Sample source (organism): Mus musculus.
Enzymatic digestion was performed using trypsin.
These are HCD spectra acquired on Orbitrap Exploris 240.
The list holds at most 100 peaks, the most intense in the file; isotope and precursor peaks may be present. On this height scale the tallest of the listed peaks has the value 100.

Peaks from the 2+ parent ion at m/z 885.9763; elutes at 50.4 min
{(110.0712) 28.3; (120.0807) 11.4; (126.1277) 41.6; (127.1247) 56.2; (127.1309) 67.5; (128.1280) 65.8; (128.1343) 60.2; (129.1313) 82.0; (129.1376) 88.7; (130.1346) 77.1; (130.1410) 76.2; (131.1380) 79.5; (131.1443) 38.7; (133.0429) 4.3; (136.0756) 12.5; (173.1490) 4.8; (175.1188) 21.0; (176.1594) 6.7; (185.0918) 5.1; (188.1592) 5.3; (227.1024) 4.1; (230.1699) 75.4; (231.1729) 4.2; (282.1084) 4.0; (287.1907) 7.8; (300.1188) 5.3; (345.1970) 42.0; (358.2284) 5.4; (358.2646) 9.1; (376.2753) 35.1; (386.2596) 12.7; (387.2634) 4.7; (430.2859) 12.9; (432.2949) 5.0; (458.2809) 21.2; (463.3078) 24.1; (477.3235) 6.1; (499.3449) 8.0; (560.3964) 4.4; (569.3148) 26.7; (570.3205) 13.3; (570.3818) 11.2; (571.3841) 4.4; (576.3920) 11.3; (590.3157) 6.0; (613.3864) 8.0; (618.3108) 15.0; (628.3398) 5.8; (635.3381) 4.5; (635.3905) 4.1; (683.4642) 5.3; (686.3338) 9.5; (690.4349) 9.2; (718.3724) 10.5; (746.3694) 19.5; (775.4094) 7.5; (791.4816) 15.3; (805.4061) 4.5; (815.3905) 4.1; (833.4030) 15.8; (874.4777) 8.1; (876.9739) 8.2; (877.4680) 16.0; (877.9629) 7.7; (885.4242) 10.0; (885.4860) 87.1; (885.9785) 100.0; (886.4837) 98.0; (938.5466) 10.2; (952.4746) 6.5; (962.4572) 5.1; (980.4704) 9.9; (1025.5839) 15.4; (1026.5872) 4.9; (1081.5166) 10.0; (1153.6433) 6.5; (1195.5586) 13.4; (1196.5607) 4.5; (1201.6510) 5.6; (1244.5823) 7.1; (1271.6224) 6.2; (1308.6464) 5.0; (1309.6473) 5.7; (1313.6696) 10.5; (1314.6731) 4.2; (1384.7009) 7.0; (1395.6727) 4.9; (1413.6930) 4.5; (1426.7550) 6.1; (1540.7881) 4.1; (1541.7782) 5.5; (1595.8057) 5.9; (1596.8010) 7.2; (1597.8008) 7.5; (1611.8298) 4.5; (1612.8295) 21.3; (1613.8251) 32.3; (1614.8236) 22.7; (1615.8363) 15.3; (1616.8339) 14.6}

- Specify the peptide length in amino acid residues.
  A total of 11 residues.

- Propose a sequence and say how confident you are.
  (tmt)-DIC(cam)QSFTNLSK(tmt)
How sure: 99%

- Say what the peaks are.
  precursor++ = 885.9785; precursor++ isotope = 886.4837; tag reporter = 129.1376; tag reporter = 129.1313; tag reporter = 131.1380; tag reporter = 130.1346; tag reporter = 130.1410; tag ion = 230.1699; tag reporter = 127.1309; tag reporter = 128.1280; tag reporter = 128.1343; tag reporter = 127.1247; b1 = 345.1970; tag reporter = 126.1277; tag reporter = 131.1443; y1 = 376.2753; y2 = 463.3078; b2 = 458.2809; b4 = 746.3694; precursor-NH3++ = 877.4680; b5 = 833.4030; y7 = 1025.5839; y5 = 791.4816; b3 = 618.3108; b8 = 1195.5586; a2 = 430.2859; imm(F) = 120.0807; y3 = 576.3920; a4 = 718.3724; y9 = 1313.6696; y6 = 938.5466; b7 = 1081.5166; b6 = 980.4704; y4 = 690.4349; y1-H2O = 358.2646; precursor-H2O++ = 876.9739; precursor-NH3++ isotope = 877.9629; y8 = 1153.6433; a6 = 952.4746; y10 = 1426.7550; a3 = 590.3157; b9 isotope = 1309.6473; b6-H2O = 962.4572; b9 = 1308.6464; b10 = 1395.6727; y7 isotope = 1026.5872; a5 = 805.4061; b8 isotope = 1196.5607; imm(C(cam)) = 133.0429; y9 isotope = 1314.6731; tag ion isotope = 231.1729; b5-H2O = 815.3905